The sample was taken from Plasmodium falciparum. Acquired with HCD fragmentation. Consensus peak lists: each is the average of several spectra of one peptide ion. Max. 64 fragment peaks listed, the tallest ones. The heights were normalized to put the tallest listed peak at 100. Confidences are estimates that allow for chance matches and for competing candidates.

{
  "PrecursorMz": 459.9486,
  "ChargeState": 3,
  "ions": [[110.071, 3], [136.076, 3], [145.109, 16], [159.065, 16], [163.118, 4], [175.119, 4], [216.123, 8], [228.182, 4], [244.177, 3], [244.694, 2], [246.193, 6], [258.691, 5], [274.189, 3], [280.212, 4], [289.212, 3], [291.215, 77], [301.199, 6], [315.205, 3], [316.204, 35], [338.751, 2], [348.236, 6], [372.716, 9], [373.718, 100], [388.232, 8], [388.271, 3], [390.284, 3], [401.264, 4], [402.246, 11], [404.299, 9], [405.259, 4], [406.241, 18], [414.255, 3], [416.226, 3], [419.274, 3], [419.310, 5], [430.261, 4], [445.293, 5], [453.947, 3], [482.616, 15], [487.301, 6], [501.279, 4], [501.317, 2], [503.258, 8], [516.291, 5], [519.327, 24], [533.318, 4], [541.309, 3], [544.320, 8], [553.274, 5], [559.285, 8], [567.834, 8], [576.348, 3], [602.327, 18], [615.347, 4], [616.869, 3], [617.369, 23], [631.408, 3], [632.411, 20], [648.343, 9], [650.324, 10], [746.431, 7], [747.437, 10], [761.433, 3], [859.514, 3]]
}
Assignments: 291.215 [y_1], 406.241 [y_2], 519.327 [y_3], 632.411 [y_4], 747.437 [y_5], 567.834 [y_7^2], 244.177 [b_1], 258.691 [b_2^2], 631.408 [b_3], 316.204 [b_3^2], 746.431 [b_4], 373.718 [b_4^2], 859.514 [b_5], 430.261 [b_5^2], 544.320 [b_7^2], 274.189 [y_1-17], 388.232 [y_2-18], 501.317 [y_3-18], 453.947 [p-18^3], 503.258 [internal K[+144.1021]DD], 145.109 [whole tag]
Candidate: [+144.1021]-VK[+144.1021]DDILDK[+144.1021]
Certainty: confident, 99%
Lower-ranked matches: none
Modified residues: an iTRAQ 4-plex tag on the N-terminus, an iTRAQ 4-plex tag on K2 and an iTRAQ 4-plex tag on K8
Monoisotopic mass: 1376.8241 Da
Cleavages seen: 7 of 7